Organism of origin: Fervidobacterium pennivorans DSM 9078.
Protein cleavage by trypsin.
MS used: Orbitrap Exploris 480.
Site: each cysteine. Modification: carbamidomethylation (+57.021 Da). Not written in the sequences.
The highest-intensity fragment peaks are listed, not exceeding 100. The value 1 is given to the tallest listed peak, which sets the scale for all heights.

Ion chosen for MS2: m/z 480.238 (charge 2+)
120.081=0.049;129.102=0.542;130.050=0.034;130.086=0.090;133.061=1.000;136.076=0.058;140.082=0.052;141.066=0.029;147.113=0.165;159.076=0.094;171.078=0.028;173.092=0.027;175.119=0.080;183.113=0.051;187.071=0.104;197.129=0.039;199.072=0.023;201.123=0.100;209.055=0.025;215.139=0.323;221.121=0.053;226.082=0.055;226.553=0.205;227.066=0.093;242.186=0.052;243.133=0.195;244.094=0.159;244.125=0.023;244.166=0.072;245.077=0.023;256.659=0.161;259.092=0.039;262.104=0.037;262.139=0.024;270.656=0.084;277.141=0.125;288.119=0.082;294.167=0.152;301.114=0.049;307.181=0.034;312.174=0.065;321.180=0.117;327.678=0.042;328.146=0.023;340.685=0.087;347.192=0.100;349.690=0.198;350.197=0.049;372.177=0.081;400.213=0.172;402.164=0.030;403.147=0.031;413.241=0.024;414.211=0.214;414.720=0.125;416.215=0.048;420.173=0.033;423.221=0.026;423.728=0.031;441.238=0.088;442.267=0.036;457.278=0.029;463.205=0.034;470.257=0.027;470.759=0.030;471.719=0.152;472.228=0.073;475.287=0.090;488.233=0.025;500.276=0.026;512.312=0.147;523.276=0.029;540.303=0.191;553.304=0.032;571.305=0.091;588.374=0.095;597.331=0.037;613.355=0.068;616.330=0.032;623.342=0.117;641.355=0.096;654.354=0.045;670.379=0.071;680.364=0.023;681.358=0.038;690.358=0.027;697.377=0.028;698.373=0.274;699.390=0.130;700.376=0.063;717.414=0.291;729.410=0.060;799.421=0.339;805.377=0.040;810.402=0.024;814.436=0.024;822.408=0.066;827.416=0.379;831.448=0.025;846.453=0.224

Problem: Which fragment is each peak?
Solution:
133.061 y1
262.104 y2
420.173 y4
822.408 y7
294.167 b2
441.238 b3
540.303 b4
270.656 b4²⁺
641.355 b5
321.180 b5²⁺
698.373 b6
349.690 b6²⁺
827.416 b7
414.211 b7²⁺
244.094 y2-H2O
245.077 y2-NH3
301.114 y3-H2O
402.164 y4-H2O
403.147 y4-NH3
805.377 y7-NH3
277.141 b2-NH3
423.221 b3-H2O
523.276 b4-NH3
262.139 b4-NH3²⁺
623.342 b5-H2O
312.174 b5-H2O²⁺
680.364 b6-H2O
340.685 b6-H2O²⁺
413.241 a3
512.312 a4
613.355 a5
670.379 a6
799.421 a7
141.066 int. TG-H2O
159.076 int. TG
183.113 int. VT-H2O
187.071 int. GE
201.123 int. VT
288.119 int. TGE
120.081 imm(F)

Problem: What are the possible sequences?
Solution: HRFVTGEN, probability 99%

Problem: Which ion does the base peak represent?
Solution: At m/z 133.061: y1, corresponding to the last residue (N), charge 1+.

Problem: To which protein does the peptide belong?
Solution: Uncharacterized protein (Ferpe_1343, H9UD27), residues 797 to 804.

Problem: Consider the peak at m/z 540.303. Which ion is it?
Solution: At m/z 540.303 the ion is b4, which denotes the first 4 residues (HRFV), charge 1+.